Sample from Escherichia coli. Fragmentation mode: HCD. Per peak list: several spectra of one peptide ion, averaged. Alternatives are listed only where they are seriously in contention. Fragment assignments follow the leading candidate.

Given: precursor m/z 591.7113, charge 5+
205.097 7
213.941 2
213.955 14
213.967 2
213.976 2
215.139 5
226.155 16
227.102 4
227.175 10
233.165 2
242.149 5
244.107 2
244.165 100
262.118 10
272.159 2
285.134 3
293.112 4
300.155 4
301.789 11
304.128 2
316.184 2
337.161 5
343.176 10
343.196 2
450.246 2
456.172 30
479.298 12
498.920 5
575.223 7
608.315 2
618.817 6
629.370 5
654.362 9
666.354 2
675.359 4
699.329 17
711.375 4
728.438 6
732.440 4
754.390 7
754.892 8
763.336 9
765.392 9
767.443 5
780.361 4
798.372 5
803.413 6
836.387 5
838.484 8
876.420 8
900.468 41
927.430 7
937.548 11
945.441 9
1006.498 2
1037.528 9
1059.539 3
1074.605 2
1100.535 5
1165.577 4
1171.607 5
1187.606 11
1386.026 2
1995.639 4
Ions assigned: 227.175 -> b2, 618.817 -> y10(2+), 666.354 -> y5, 675.359 -> y11(2+), 754.390 -> y13(2+), 754.892 -> y13(2+) isotope, 803.413 -> y6, 900.468 -> y7, 1037.528 -> y8, 1165.577 -> y9, 1171.607 -> b12
Top hit: LISGGIGHSTTFLYSAIAQHPHYNTIR
Certainty: 90%
Theoretical neutral mass: 2953.5199 Da | Matched intensity: 19% | Backbone bonds with an ion: 10 of 26 | Residues the ladder does not order: S3-F12, L13-Y14, S15-A16, Y23-R27